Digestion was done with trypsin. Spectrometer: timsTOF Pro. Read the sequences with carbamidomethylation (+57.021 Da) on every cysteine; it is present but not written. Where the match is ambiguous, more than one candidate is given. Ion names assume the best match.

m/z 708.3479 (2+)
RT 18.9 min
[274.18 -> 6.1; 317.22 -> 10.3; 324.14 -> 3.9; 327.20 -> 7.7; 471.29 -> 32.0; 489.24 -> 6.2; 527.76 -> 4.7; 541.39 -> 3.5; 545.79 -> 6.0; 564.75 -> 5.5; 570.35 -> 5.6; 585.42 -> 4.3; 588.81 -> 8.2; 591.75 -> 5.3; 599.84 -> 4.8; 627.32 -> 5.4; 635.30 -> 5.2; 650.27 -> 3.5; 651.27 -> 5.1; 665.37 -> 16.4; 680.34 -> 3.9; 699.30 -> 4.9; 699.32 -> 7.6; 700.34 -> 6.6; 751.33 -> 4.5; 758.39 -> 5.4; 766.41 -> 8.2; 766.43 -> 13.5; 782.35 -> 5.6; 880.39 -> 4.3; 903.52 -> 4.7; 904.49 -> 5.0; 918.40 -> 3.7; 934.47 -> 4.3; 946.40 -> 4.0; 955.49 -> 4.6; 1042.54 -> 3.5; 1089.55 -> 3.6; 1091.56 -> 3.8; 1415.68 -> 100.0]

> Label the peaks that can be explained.
317.22 y3+, 471.29 y5+, 635.30 b11++, 650.27 b4+, 665.37 y7+, 766.41 y8+, 1089.55 y10+, 1415.68 p+

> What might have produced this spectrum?
YYWHTGHPGGIK [very high, 99%]

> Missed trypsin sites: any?
No missed cleavages.

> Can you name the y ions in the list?
y3, y5, y7, y8 and y10.